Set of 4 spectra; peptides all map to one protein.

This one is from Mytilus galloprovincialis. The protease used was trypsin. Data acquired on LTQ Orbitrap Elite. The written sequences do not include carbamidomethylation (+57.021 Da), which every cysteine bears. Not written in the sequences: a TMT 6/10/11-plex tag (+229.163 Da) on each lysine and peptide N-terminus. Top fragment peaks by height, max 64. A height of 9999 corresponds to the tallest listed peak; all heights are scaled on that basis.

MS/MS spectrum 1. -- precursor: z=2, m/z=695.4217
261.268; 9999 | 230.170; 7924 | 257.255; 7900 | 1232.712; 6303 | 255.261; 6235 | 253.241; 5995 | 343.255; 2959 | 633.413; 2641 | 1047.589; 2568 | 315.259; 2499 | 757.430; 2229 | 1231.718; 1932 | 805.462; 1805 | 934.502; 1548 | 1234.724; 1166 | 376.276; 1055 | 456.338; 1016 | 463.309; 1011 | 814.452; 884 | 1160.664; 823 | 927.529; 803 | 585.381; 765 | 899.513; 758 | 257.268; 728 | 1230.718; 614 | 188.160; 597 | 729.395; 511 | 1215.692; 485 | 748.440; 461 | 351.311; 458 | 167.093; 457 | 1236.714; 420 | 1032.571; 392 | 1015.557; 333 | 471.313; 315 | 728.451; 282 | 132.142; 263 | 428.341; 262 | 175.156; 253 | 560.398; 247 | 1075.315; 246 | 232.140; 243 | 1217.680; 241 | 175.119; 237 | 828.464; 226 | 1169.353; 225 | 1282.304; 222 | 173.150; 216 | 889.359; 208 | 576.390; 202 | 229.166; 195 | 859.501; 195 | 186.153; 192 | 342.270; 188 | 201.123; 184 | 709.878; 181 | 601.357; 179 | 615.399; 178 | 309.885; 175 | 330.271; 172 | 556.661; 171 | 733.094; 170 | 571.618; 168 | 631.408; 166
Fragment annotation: tag ion (230.170), a_1 (315.259), b_1 (343.255), y_1 (376.276), a_2 (428.341), b_2 (456.338), y_2 (463.309), y_3 (576.390), b_3 (585.381), y_4-H2O (615.399), y_4 (633.413), y_5 (748.440), b_5 (757.430), y_6 (805.462), b_6 (814.452), b_7 (927.529), y_7 (934.502), y_8 (1047.589)
Sequences that fit: {"IIEGDGLSK": "99%"}

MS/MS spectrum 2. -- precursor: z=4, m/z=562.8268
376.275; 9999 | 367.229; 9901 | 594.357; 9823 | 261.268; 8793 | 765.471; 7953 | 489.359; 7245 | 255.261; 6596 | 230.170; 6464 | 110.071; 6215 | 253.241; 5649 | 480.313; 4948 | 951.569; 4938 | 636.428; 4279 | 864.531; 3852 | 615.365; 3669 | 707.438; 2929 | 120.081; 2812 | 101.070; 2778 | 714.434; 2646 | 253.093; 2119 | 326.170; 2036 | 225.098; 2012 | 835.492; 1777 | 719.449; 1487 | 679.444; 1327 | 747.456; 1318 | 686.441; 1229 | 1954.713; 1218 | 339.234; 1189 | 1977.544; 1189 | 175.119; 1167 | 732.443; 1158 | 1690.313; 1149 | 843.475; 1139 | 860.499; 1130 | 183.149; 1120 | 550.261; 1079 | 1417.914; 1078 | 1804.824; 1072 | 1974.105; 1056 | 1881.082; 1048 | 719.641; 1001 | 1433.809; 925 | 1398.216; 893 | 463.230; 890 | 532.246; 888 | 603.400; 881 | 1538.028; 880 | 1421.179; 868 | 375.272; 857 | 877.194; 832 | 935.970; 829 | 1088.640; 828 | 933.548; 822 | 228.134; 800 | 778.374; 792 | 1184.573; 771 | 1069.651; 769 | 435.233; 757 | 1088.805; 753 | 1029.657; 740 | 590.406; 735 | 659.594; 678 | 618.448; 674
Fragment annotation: imm. Q (101.070), imm. H (110.071), imm. F (120.081), internal HS (225.098), internal LN (228.134), tag ion (230.170), internal DH (253.093), internal PID (326.170), a_1 (339.234), b_1 (367.229), y_1 (376.275), internal PIDH (463.230), b_2 (480.313), y_2 (489.359), internal PIDHS (550.261), b_3 (594.357), y_3 (636.428), a_4 (679.444), b_4 (707.438), y_4-H2O (747.456), y_4 (765.471), b_5 (835.492), y_5 (864.531), y_6 (951.569)
Sequences that fit: {"HLNLQPIDHSVEFLK": "99%"}

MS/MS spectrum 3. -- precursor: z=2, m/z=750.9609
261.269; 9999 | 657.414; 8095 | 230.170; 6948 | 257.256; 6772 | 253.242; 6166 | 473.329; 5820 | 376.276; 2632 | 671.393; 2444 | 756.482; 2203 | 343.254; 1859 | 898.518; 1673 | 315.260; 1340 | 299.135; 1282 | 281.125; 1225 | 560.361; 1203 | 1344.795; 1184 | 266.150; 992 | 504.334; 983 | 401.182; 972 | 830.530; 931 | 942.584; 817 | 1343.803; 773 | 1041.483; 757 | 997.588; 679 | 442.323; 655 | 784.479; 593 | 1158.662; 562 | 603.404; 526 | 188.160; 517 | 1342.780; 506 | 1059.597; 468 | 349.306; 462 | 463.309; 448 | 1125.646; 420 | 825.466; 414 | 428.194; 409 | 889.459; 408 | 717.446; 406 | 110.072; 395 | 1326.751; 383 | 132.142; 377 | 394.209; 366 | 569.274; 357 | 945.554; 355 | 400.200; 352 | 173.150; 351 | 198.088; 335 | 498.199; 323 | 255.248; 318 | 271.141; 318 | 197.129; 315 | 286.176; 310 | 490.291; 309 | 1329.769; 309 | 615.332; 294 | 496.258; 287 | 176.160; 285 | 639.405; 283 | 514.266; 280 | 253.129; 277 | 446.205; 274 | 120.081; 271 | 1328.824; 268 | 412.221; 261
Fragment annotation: tag ion (230.170), a_1 (315.260), b_1 (343.254), y_1 (376.276), b_2 (442.323), y_2 (504.334), y_3 (603.404), b_4 (671.393), y_4 (717.446), a_5 (756.482), b_5 (784.479), y_5 (830.530), b_6 (898.518), y_6 (945.554), b_7 (997.588), y_7 (1059.597), b_8 (1125.646), y_8 (1158.662)
Sequences that fit: {"LVNDLNVQK": "99%"}

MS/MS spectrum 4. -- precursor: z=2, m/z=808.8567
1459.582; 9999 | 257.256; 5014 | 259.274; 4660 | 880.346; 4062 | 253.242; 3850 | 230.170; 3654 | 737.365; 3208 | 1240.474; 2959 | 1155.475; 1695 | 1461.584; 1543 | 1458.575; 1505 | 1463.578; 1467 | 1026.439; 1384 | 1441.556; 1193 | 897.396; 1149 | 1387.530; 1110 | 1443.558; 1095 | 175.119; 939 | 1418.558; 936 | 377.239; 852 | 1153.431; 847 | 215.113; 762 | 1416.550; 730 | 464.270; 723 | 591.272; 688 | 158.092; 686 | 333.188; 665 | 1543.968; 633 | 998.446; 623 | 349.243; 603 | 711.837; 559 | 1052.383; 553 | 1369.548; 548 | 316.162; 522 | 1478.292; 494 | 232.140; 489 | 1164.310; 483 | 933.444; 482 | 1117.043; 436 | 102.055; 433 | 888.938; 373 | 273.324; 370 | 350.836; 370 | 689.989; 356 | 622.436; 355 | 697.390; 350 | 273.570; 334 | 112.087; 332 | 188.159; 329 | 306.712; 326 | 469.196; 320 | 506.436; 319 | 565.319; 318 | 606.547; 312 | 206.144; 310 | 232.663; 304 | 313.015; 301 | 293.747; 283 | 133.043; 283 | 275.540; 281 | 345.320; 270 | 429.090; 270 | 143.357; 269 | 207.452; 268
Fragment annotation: imm. E (102.055), imm. R-NH3 (112.087), imm. C(cam) (133.043), y_1-NH3 (158.092), y_1 (175.119), y_2-NH3 (215.113), tag ion (230.170), y_2 (232.140), y_3-NH3 (316.162), y_3 (333.188), a_1 (349.243), b_1 (377.239), b_2 (464.270), b_3 (565.319), y_5 (591.272), b_5 (737.365), y_7 (880.346), b_6 (897.396), a_7 (998.446), b_7 (1026.439), y_10 (1153.431), b_8 (1155.475), y_11 (1240.474)
Sequences that fit: {"FSTGDCEEETGR": "99%"}

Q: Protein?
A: Laminin, alpha 3/5 (MGAL_10B077704, A0A8B6G9Q8).